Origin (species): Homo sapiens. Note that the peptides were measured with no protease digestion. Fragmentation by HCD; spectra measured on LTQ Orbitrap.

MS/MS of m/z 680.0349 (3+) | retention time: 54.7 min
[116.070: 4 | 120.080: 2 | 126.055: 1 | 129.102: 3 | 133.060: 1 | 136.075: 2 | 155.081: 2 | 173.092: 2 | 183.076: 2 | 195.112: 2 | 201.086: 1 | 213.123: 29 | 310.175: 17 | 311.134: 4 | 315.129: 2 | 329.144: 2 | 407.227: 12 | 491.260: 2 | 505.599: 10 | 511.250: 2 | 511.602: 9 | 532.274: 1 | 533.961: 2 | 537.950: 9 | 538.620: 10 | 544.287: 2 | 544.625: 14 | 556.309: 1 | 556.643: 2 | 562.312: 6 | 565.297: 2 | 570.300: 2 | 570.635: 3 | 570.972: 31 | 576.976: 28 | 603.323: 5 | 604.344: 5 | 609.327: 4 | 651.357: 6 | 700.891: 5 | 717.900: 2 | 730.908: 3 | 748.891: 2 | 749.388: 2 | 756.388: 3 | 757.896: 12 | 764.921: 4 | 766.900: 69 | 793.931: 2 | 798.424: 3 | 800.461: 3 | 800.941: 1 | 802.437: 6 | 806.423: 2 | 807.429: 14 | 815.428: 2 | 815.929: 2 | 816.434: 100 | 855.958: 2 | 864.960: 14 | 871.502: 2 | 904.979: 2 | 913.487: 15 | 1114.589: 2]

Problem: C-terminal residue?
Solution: P, proline.

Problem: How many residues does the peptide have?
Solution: The peptide has 17 residues.

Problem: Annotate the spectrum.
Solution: {"116.070": "y1", "136.075": "imm(Y)", "173.092": "a2", "183.076": "b2-18", "195.112": "y2-18", "201.086": "b2", "213.123": "y2", "310.175": "y3", "311.134": "b3-18", "329.144": "b3", "407.227": "y4", "556.309": "b5", "757.896": "b12-18^2+", "766.900": "b12^2+", "807.429": "b13-18^2+", "816.434": "b13^2+", "855.958": "b14-18^2+", "864.960": "b14^2+", "904.979": "b15-17^2+", "913.487": "b15^2+"}

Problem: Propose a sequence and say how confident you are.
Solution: EAQVKIWRRSYDVPPPP
Confidence in the match: confident

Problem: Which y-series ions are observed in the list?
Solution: y1, y2, y3 and y4.

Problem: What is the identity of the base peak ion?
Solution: You are looking at b13^2+ at m/z 816.434, which corresponds to the first 13 residues (EAQVKIWRRSYDV), charge 2+.

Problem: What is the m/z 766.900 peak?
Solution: m/z 766.900 is labelled b12^2+, which refers to the first 12 residues (EAQVKIWRRSYD), charge 2+.

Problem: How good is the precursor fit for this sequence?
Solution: The m/z should be 680.0338 in theory, so the error is +1.6 ppm.